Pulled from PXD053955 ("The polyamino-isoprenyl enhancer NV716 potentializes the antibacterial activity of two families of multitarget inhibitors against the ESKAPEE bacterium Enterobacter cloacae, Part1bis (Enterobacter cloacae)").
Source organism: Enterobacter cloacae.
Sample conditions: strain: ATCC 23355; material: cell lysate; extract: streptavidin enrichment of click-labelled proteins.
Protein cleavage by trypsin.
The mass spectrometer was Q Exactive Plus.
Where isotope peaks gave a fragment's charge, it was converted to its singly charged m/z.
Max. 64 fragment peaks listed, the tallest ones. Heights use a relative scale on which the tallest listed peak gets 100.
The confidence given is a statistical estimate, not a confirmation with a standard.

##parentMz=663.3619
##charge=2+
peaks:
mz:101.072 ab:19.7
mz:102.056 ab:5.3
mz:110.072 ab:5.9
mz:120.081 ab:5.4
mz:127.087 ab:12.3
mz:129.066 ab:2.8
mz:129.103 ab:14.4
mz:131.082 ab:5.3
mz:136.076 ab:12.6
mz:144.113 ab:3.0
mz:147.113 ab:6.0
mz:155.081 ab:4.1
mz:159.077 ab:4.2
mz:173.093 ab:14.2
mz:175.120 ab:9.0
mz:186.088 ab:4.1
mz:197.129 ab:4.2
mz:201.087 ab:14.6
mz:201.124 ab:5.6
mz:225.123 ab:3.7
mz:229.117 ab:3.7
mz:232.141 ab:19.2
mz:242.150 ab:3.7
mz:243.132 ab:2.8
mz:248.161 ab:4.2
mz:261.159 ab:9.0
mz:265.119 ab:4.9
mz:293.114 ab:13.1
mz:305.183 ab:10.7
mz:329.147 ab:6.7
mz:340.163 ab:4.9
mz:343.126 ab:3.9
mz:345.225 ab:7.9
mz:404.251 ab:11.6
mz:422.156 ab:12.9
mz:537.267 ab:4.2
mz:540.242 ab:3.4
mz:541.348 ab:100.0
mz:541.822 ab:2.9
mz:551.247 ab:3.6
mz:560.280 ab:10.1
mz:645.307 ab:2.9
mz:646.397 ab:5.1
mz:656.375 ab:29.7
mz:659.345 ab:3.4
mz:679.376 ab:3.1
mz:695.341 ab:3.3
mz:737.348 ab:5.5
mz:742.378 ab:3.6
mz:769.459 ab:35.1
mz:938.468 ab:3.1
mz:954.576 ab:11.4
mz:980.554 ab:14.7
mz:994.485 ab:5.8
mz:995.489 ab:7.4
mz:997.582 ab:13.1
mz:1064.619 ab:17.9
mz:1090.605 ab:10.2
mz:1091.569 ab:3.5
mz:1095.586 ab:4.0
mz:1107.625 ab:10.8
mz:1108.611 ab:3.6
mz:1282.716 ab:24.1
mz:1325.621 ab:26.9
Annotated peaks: 101.072 is immonium Q, 102.056 is immonium E, 173.093 is a2, 175.120 is y1, 186.088 is internal-QG, 197.129 is internal-PV, 201.087 is b2, 201.124 is internal-LD-CO, 229.117 is internal-LD, 232.141 is y2, 329.147 is b3, 345.225 is y3, 540.242 is b5-NH3, 541.348 is y5, 656.375 is y6, 769.459 is y7, 980.554 is y9-NH3, 997.582 is y9, 1107.625 is y10-H2O, 1108.611 is y10-NH3
Assignment: AEQGK[+43.0058]LDPVIGR (good)
Modified residues: carbamylation on K5
Mass error: -0.5 ppm
Cleavages seen: 8 of 11
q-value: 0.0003
Observed mass: 1324.709 Da
Residues whose order the peaks leave open: A1-E2, G4-K5, P8-V9